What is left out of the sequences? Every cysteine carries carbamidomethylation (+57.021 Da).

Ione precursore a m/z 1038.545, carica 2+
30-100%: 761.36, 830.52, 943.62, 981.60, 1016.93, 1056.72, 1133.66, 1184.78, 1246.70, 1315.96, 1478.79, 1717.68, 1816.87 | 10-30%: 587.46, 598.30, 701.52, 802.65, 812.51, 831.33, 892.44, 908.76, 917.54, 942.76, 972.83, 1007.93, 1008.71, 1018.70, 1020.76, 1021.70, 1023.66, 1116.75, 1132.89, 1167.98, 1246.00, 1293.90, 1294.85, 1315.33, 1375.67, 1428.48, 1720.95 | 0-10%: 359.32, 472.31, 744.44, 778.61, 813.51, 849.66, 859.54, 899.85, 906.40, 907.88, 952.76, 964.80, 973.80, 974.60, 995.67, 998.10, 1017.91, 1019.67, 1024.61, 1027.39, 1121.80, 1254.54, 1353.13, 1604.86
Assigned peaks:
y3 +VLK 359.32
y5 +DI 587.46
y6 +N 701.52
y7 +E 830.52
y8 +I 943.62
y9 +L 1056.72
y10 +Q 1184.78
y11 +M 1315.96
y12 +Y 1478.79
y14 +NQ 1720.95
y15^2+ +L 917.54
y16^2+ +Q 981.60
b5 598.30
b6 +Y 761.36
b7 +M 892.44
b8 +Q 1020.76
b9 +L 1133.66
b10 +I 1246.70
b11 +E 1375.67
b13 +ND 1604.86
b14 +I 1717.68
b15 +V 1816.87
y7-H2O 812.51
y15-H2O^2+ 908.76
b6-NH3 744.44
y4 or y8^2+ 472.31
y7 isotope 831.33
Candidate peptides: {"[+43.0058]-AQLNQYMQLIENDIVLK": "90%"}
Calculated monoisotopic mass: 2075.0721 Da; Explained intensity: 62%; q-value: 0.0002; From protein: NADH dehydrogenase (ahpF, P42974); Protein's organism: Bacillus subtilis; Precursor neutral mass: 2075.075 Da

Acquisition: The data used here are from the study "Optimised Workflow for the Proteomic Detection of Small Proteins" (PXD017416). The sample material stems from Bacillus subtilis subsp. subtilis str. 168. Experimental condition: strain: 168 trp+; material: cells; extract: Lys-C digest; method: LTQ Orbitrap Elite, CID. Method used for fragmentation: CID. Fragment tolerance: 0.5 m/z.